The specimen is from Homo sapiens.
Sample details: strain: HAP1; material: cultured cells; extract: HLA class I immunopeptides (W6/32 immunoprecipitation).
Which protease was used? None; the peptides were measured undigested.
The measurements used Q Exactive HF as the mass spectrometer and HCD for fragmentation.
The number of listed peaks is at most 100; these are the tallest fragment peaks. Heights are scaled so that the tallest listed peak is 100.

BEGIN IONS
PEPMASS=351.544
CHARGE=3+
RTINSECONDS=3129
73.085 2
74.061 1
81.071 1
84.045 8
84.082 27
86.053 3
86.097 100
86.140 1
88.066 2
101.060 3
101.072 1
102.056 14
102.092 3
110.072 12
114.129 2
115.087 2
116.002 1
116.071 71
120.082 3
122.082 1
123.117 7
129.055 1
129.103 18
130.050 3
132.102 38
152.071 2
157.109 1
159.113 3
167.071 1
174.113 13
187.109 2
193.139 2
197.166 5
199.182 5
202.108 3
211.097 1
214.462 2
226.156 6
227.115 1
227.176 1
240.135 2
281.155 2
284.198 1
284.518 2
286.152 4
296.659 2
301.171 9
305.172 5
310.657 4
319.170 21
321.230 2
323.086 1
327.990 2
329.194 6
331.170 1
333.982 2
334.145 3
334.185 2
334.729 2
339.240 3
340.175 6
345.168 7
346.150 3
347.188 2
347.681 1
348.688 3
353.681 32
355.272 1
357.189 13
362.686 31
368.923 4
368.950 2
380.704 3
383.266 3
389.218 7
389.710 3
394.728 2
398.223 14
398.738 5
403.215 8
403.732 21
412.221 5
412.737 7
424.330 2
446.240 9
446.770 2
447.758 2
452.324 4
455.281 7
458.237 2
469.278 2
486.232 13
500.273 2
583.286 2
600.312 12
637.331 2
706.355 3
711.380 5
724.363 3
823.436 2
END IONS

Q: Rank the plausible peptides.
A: REAEPKLLP 0.99

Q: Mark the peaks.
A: immonium E-H2O = 84.045, immonium K-NH3 = 84.082, immonium L/I = 86.097, immonium E = 102.056, y(1) = 116.071, y(5)^2+ = 284.198, b(2) = 286.152, a(3) = 329.194, internal PKL = 339.240, b(6)-H2O^2+ = 347.188, b(6)-NH3^2+ = 347.681, internal KLL = 355.272, b(3) = 357.189, b(7)-H2O^2+ = 403.732, b(7)^2+ = 412.737, y(4)-H2O = 452.324, a(4) = 458.237, b(8)^2+ = 469.278, b(4) = 486.232, b(5) = 583.286, b(6) = 711.380

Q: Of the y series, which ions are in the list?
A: y1 and y5.

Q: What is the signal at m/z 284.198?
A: The peak at m/z 284.198 is the ion y(5)^2+, which here means the last 5 residues (PKLLP), charge 2+.

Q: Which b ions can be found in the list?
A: b2, b3, b4, b5, b6, b7 and b8.